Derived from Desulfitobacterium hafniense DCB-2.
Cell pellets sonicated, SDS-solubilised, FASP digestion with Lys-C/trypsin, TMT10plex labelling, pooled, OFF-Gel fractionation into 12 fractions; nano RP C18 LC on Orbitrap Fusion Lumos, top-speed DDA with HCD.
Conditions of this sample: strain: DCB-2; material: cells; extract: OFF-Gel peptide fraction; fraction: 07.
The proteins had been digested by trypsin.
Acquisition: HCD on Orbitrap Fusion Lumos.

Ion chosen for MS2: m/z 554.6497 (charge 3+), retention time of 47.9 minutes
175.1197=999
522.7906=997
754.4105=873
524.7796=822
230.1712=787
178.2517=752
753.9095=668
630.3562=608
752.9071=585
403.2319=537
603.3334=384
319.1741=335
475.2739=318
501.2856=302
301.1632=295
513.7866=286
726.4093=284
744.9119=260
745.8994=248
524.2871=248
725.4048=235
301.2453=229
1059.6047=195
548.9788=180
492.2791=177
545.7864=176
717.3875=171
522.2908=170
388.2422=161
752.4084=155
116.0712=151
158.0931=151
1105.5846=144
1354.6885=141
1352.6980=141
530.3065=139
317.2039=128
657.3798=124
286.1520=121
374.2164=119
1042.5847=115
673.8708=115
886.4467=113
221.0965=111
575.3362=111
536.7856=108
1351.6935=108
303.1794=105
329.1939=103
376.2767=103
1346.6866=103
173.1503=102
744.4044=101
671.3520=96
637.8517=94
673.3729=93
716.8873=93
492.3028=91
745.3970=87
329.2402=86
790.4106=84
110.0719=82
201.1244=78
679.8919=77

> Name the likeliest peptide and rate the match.
(tmt)-SASQPSK(tmt)DVER (99%)

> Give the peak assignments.
175.1197 is y1 | 403.2319 is y3 | 1059.6047 is y7 | 530.3065 is y7^2 | 637.8517 is y9^2 | 673.3729 is y10^2 | 317.2039 is b1 | 388.2422 is b2 | 475.2739 is b3 | 603.3334 is b4 | 630.3562 is b8^2 | 679.8919 is b9^2 | 158.0931 is y1-NH3 | 286.1520 is y2-H2O | 1042.5847 is y7-NH3 | 575.3362 is a4 | 548.9788 is prec-NH3^3 | 657.3798 is int. PSK(tmt)D | 230.1712 is cleaved tag | 673.8708 is y10^2 M+1

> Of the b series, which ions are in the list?
b1, b2, b3, b4, b8 and b9.

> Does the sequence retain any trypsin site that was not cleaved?
The count is 1, after K7.